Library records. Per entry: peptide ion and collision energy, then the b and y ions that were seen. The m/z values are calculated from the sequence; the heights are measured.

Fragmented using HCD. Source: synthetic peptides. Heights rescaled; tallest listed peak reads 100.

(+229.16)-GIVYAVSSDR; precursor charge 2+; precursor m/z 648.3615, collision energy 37
175.12 100 y1
287.19 37 b1
290.15 5 y2
377.18 5 y3
400.28 46 b2
464.21 10 y4
499.34 54 b3
563.28 7 y5
634.32 13 y6
662.41 58 b4
733.44 72 b5
797.38 23 y7
832.51 20 b6
896.45 25 y8
919.55 8 b7
1006.58 1 b8
1009.53 8 y9
1121.60 19 b9

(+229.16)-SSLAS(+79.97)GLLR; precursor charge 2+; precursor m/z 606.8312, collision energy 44
175.12 100 y1
288.20 7 y2
317.20 14 b1
401.29 8 y3
404.23 20 b2
458.31 6 y4
517.32 17 b3
588.36 5 b4

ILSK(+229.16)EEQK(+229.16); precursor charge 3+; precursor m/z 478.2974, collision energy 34
227.18 8 b2
252.67 3 y2^2
376.28 35 y1
504.33 31 y2
560.34 20 y5^2
603.86 100 y6^2
633.38 14 y3
660.40 19 y7^2
762.42 10 y4

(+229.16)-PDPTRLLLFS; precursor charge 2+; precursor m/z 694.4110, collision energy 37
253.12 5 y2
398.73 4 b5^2
442.25 55 b2
455.27 3 b6^2
511.81 9 b7^2
568.36 13 b8^2
641.89 8 b9^2
849.52 2 y7
909.54 2 b6
946.57 100 y8
1022.62 2 b7
1061.60 3 y9
1135.70 4 b8

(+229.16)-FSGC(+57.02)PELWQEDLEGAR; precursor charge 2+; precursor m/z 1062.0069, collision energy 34
175.12 24 y1
246.16 3 y2
303.18 52 y3
377.24 43 b1
432.22 9 y4
464.27 27 b2
521.29 17 b3
545.30 100 y5
660.33 22 y6
681.32 65 b4
789.37 8 y7
801.86 1 y13^2
907.42 41 b6
917.43 14 y8
1020.50 40 b7
1103.51 21 y9
1206.58 18 b8
1216.60 20 y10
1334.64 8 b9
1345.64 3 y11
1442.69 43 y12
1463.68 6 b10
1578.71 19 b11
1602.72 4 y13
1659.74 8 y14
1746.78 11 y15
1820.84 3 b13
1948.89 3 b15

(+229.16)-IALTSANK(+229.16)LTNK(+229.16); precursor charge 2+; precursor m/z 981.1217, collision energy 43
343.25 94 b1
376.28 39 y1
414.29 100 b2
490.32 14 y2
527.38 40 b3
591.37 15 y3
628.42 23 b4
667.41 2 y8^2
704.45 11 y4
715.46 20 b5
786.49 9 b6
900.54 13 b7
1061.71 3 y5
1175.75 4 y6
1257.79 6 b8

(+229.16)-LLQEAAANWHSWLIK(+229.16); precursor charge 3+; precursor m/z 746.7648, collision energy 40
343.25 36 b1
376.28 100 y1
456.34 36 b2
489.36 82 y2
506.81 5 y6^2
584.40 37 b3
602.44 60 y3
682.37 7 b10^2
713.44 69 b4
725.89 9 b11^2
784.48 67 b5
788.52 44 y4
818.93 1 b12^2
855.51 68 b6
875.56 70 y5
926.55 56 b7
1012.61 26 y6
1040.59 88 b8
1198.69 11 y7
1226.67 15 b9
1312.74 1 y8